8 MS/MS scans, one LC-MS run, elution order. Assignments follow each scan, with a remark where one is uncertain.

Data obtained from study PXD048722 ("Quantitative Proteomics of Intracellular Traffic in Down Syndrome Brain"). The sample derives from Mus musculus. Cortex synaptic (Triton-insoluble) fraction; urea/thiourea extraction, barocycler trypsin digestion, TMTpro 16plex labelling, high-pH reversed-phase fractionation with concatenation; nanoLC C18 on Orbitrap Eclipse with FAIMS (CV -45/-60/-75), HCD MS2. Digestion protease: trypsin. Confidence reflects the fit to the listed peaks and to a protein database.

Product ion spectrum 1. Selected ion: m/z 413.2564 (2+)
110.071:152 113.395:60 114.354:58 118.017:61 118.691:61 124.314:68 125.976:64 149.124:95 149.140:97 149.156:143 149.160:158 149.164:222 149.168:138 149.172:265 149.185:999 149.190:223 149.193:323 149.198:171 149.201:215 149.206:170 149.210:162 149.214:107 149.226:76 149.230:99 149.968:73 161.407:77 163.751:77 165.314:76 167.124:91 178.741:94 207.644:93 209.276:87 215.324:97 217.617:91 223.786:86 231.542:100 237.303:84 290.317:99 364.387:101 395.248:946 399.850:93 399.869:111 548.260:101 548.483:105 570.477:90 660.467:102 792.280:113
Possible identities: unassigned

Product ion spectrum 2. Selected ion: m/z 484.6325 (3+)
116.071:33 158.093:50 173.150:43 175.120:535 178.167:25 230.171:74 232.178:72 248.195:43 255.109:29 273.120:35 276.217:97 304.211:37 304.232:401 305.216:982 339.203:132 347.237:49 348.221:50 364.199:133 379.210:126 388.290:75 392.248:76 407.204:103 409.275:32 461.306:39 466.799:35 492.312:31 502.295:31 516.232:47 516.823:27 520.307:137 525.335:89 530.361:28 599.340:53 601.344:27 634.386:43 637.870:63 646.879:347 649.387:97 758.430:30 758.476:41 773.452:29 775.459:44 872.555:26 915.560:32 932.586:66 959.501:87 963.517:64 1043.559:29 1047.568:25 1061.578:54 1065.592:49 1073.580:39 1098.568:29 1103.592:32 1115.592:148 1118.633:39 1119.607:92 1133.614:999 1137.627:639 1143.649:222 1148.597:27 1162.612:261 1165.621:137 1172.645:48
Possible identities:
1) [TMTpro]-SQPK[TMTpro]LDR (uncertain, 60%)
Fragment annotation:
116.071 33 n/a
158.093 50 y1-NH3
173.150 43 n/a
175.120 535 y1
178.167 25 n/a
230.171 74 n/a
232.178 72 n/a
248.195 43 n/a
255.109 29 n/a
273.120 35 y2-NH3
276.217 97 n/a
304.211 37 n/a
304.232 401 n/a
305.216 982 intact tag
339.203 132 n/a
347.237 49 n/a
348.221 50 n/a
364.199 133 n/a
379.210 126 n/a
388.290 75 n/a
392.248 76 b1
407.204 103 n/a
409.275 32 n/a
461.306 39 n/a
466.799 35 y5 2+
492.312 31 a2
502.295 31 b2-H2O
516.232 47 n/a
516.823 27 b4-NH3 2+
520.307 137 b2
525.335 89 b4 2+
530.361 28 n/a
599.340 53 n/a
601.344 27 n/a
634.386 43 n/a
637.870 63 n/a
646.879 347 n/a
649.387 97 n/a
758.430 30 n/a
758.476 41 n/a
773.452 29 n/a
775.459 44 n/a
872.555 26 n/a
915.560 32 y5-NH3
932.586 66 y5
959.501 87 n/a
963.517 64 n/a
1043.559 29 n/a
1047.568 25 n/a
1061.578 54 n/a
1065.592 49 n/a
1073.580 39 n/a
1098.568 29 n/a
1103.592 32 n/a
1115.592 148 n/a
1118.633 39 n/a
1119.607 92 n/a
1133.614 999 n/a
1137.627 639 n/a
1143.649 222 n/a
1148.597 27 n/a
1162.612 261 n/a
1165.621 137 n/a
1172.645 48 n/a

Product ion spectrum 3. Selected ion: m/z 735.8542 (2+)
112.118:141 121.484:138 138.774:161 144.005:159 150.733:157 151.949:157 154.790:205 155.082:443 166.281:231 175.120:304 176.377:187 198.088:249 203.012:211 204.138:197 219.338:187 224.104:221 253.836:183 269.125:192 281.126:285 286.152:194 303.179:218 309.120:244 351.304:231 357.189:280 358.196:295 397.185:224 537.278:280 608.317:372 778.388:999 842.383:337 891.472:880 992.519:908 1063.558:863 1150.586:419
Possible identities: unidentified

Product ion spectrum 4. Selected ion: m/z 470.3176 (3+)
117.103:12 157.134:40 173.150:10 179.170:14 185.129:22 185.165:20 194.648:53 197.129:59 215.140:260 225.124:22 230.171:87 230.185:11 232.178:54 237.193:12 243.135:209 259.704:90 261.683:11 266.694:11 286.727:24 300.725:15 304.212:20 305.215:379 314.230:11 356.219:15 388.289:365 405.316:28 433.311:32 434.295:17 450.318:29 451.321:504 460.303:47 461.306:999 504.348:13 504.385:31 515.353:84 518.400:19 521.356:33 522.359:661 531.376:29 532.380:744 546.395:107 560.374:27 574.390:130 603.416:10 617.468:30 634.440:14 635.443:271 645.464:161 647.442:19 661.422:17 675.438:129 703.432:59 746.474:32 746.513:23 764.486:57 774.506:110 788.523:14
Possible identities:
1) [TMTpro]-VLGSLLAK[TMTpro] (favoured, 70%)
Fragment annotation:
117.103 12 n/a
157.134 40 n/a
173.150 10 n/a
179.170 14 n/a
185.129 22 n/a
185.165 20 n/a
194.648 53 n/a
197.129 59 n/a
215.140 260 n/a
225.124 22 n/a
230.171 87 n/a
230.185 11 n/a
232.178 54 n/a
237.193 12 n/a
243.135 209 n/a
259.704 90 n/a
261.683 11 y2 2+
266.694 11 n/a
286.727 24 n/a
300.725 15 n/a
304.212 20 n/a
305.215 379 intact tag
314.230 11 n/a
356.219 15 n/a
388.289 365 n/a
405.316 28 n/a
433.311 32 y1-H2O
434.295 17 y1-NH3
450.318 29 n/a
451.321 504 y1
460.303 47 n/a
461.306 999 n/a
504.348 13 y2-H2O
504.385 31 n/a
515.353 84 n/a
518.400 19 n/a
521.356 33 n/a
522.359 661 y2
531.376 29 n/a
532.380 744 n/a
546.395 107 a3
560.374 27 n/a
574.390 130 b3
603.416 10 n/a
617.468 30 n/a
634.440 14 n/a
635.443 271 y3
645.464 161 n/a
647.442 19 n/a
661.422 17 b4
675.438 129 n/a
703.432 59 n/a
746.474 32 n/a
746.513 23 a5
764.486 57 n/a
774.506 110 b5
788.523 14 n/a

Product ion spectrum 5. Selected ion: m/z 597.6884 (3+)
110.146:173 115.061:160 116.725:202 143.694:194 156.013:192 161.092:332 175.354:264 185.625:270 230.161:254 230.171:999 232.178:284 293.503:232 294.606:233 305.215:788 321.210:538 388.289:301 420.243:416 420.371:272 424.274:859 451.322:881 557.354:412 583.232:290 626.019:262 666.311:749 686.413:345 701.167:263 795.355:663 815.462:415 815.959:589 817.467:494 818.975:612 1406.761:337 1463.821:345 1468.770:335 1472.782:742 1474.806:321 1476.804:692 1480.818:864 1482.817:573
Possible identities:
1) [TMTpro]-DMDELK[TMTpro]K[TMTpro] (favoured, 65%)
Fragment annotation:
110.146 173 n/a
115.061 160 n/a
116.725 202 n/a
143.694 194 n/a
156.013 192 n/a
161.092 332 n/a
175.354 264 n/a
185.625 270 n/a
230.161 254 n/a
230.171 999 n/a
232.178 284 n/a
293.503 232 n/a
294.606 233 n/a
305.215 788 intact tag
321.210 538 n/a
388.289 301 n/a
420.243 416 b1
420.371 272 n/a
424.274 859 n/a
451.322 881 y1
557.354 412 n/a
583.232 290 n/a
626.019 262 n/a
666.311 749 b3
686.413 345 y6 2+
701.167 263 n/a
795.355 663 b4
815.462 415 n/a
815.959 589 n/a
817.467 494 n/a
818.975 612 n/a
1406.761 337 n/a
1463.821 345 n/a
1468.770 335 n/a
1472.782 742 n/a
1474.806 321 n/a
1476.804 692 n/a
1480.818 864 n/a
1482.817 573 n/a

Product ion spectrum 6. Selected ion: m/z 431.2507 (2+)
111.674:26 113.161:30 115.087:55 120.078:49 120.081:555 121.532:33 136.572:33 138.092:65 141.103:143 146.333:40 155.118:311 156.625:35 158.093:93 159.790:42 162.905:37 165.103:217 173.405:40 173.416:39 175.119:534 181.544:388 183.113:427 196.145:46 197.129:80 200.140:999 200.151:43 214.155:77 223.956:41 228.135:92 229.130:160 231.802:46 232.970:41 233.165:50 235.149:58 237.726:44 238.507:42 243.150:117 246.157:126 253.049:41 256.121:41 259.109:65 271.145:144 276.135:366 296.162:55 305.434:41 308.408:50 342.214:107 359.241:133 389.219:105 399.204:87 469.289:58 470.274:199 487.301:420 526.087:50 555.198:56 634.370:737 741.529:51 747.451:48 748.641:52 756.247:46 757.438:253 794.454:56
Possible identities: none found

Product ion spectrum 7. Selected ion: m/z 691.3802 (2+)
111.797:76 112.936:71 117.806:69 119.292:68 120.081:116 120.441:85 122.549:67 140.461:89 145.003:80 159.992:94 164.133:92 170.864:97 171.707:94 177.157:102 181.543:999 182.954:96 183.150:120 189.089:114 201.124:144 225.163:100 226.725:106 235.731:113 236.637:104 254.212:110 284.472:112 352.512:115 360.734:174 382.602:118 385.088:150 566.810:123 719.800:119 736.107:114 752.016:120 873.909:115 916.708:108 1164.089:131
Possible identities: no peptide assigned

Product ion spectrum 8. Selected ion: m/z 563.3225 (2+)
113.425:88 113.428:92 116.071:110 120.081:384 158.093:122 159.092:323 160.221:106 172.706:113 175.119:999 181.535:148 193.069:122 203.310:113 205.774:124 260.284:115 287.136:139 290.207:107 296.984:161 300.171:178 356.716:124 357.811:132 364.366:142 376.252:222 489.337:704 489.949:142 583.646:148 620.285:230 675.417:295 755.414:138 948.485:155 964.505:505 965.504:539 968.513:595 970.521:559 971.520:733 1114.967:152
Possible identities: unidentified